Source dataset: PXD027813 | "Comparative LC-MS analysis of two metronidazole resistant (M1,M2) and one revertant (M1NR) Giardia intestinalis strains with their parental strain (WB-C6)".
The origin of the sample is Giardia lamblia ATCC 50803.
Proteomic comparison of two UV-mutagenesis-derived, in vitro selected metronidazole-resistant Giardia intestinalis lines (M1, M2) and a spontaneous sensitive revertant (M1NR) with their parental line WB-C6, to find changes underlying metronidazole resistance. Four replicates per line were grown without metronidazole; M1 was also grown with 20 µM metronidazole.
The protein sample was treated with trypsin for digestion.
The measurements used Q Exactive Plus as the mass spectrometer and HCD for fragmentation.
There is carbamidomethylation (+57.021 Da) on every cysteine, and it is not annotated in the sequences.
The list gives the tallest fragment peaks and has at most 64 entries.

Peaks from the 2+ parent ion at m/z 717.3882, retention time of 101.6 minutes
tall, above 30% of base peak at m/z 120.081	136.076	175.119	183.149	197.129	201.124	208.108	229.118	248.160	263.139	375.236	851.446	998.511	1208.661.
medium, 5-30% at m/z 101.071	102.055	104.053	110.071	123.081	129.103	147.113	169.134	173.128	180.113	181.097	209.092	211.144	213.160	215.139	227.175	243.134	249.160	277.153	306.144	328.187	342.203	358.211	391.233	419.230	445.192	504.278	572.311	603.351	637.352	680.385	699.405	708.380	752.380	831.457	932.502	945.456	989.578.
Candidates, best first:
1) QPPLFVDFLETK - 99%
Mods: none | Calculated monoisotopic mass: 1432.7602 Da | Mass error: +1.1 ppm | Bond coverage: 7 of 11 | Protein match: Dynein heavy chain (GL50803_0094440, A0A644F4K5) | Residues: 3661-3672 | Taxon: Giardia intestinalis
Marked peaks:
147.113: y1
248.160: y2
637.352: y5
752.380: y6
851.446: y7
998.511: y8
1208.661: y10
129.103: y1-H2O
208.108: b2-H2O
209.092: b2-NH3
306.144: b3-NH3
419.230: b4-NH3
101.071: a1
708.380: parent-H2O^2
358.211: int. PLF
102.055: immonium E
120.081: immonium F